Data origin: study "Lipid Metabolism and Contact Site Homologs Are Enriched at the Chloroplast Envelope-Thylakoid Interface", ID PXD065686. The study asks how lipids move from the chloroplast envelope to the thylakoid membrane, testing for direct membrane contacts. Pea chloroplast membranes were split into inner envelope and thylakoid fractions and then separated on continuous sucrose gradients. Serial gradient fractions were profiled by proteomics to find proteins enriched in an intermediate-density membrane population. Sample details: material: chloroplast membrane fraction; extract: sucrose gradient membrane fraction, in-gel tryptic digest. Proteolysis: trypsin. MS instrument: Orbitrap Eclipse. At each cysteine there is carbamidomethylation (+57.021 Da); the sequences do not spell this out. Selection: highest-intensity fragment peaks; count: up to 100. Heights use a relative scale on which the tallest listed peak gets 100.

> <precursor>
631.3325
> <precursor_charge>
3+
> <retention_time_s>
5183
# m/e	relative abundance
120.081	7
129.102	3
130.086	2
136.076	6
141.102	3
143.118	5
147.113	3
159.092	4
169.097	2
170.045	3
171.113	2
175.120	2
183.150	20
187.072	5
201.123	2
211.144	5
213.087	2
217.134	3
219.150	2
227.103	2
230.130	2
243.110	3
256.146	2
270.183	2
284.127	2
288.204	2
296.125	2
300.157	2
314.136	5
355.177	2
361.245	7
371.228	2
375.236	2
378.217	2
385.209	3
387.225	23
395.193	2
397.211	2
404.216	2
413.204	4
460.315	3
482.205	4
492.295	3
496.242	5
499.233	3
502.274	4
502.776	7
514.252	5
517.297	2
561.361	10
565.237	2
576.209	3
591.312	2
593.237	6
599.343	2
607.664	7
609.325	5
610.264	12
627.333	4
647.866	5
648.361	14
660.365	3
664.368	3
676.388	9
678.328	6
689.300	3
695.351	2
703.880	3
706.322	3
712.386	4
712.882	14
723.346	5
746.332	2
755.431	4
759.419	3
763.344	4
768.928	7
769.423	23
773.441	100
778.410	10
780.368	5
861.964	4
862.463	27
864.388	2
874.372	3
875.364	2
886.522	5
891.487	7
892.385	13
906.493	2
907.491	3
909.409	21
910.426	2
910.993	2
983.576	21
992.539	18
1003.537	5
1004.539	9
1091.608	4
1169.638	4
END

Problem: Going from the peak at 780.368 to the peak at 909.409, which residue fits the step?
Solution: Gap 129.041: glutamate (E), residue mass 129.043.

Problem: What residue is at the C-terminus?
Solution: Lysine, symbol K.

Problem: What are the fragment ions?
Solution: y1 +K = 147.113, y3 +TL = 361.245, y4 +V = 460.315, y5 +T = 561.361, y6 +D = 676.388, y7 +P = 773.441, y7++ = 387.225, y8 +L = 886.522, y9 +P = 983.576, y9++ = 492.295, y11 +GE = 1169.638, b4 = 482.205, b5 +Q = 610.264, b6 +I = 723.346, b7 +G = 780.368, b8 +E = 909.409, y1-H2O = 129.102, y1-NH3 = 130.086, y7-H2O = 755.431, y7-H2O++ = 378.217, b5-NH3 = 593.237, b6-NH3 = 706.322, b7-NH3 = 763.344, b8-NH3 = 892.385, a6 = 695.351, int PL-CO = 183.150, int GE = 187.072, int TV = 201.123, int PL = 211.144, int PD = 213.087, int EP = 227.103, int NQ = 243.110, int PDT-H2O = 296.125, int IGE = 300.157, int PDT = 314.136, int IGEP = 397.211, int PDTV = 413.204, int PDTVT = 514.252, int PDTVTL = 627.333, imm(F) = 120.081, imm(Y) = 136.076

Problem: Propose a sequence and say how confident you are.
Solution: YGFNQIGEPLPDTVTLK (confidence 99%)
Looks chimeric with: GLVTLNFLQEK (2+), giving b2 = 171.113, b3 = 270.183, b4 = 371.228, y3 = 404.216, y4 = 517.297, y5 = 664.368, y6 = 778.410, y8 = 992.539, y9 = 1091.608